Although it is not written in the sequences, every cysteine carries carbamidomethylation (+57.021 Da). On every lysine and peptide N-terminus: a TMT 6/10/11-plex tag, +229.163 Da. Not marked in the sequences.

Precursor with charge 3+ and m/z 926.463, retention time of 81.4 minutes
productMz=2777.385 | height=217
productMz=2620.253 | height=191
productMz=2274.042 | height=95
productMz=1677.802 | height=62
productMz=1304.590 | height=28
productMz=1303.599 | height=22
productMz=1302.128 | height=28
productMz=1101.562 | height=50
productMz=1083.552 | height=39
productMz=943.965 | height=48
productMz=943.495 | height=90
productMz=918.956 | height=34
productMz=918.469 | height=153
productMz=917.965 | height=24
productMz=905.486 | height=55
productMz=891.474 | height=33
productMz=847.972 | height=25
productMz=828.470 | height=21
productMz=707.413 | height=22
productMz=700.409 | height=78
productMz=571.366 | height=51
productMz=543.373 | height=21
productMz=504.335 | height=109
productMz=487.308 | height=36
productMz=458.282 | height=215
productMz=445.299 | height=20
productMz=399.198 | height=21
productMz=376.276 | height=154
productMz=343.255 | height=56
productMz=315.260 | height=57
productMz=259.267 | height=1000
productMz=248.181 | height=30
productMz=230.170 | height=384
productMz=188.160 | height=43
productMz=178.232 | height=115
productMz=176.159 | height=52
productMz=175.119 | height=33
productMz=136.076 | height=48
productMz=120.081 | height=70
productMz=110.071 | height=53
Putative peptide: IDIEQDGTIFISSTDESGNQK plus a sodium ion in place of a proton (+21.982 Da), site not determined
Probability correct: 90%
Organism: Bacillus subtilis
Neutral mass: 2776.367 Da
Ion assignments:
productMz=2777.385 | height=217 | ion=precursor
productMz=2620.253 | height=191 | ion=unknown
productMz=2274.042 | height=95 | ion=unknown
productMz=1677.802 | height=62 | ion=unknown
productMz=1304.590 | height=28 | ion=unknown
productMz=1303.599 | height=22 | ion=y_10
productMz=1302.128 | height=28 | ion=unknown
productMz=1101.562 | height=50 | ion=b_8
productMz=1083.552 | height=39 | ion=b_8-H2O
productMz=943.965 | height=48 | ion=unknown
productMz=943.495 | height=90 | ion=b_6
productMz=918.956 | height=34 | ion=unknown
productMz=918.469 | height=153 | ion=unknown
productMz=917.965 | height=24 | ion=unknown
productMz=905.486 | height=55 | ion=unknown
productMz=891.474 | height=33 | ion=y_6
productMz=847.972 | height=25 | ion=unknown
productMz=828.470 | height=21 | ion=b_5
productMz=707.413 | height=22 | ion=unknown
productMz=700.409 | height=78 | ion=b_4
productMz=571.366 | height=51 | ion=b_3
productMz=543.373 | height=21 | ion=a_3
productMz=504.335 | height=109 | ion=y_2
productMz=487.308 | height=36 | ion=y_2-NH3
productMz=458.282 | height=215 | ion=b_2
productMz=445.299 | height=20 | ion=unknown
productMz=399.198 | height=21 | ion=unknown
productMz=376.276 | height=154 | ion=y_1
productMz=343.255 | height=56 | ion=b_1
productMz=315.260 | height=57 | ion=a_1
productMz=259.267 | height=1000 | ion=unknown
productMz=248.181 | height=30 | ion=unknown
productMz=230.170 | height=384 | ion=whole tag
productMz=188.160 | height=43 | ion=unknown
productMz=178.232 | height=115 | ion=unknown
productMz=176.159 | height=52 | ion=unknown
productMz=175.119 | height=33 | ion=unknown
productMz=136.076 | height=48 | ion=unknown
productMz=120.081 | height=70 | ion=immonium F
productMz=110.071 | height=53 | ion=unknown

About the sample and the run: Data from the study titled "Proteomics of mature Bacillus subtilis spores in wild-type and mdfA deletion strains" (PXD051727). This one is from Bacillus subtilis PY79. Sample details: strain: PY79; material: mature spores; extract: high pH reversed-phase peptide fraction; fraction: 2. Digestion: trypsin. Measured on Orbitrap Fusion.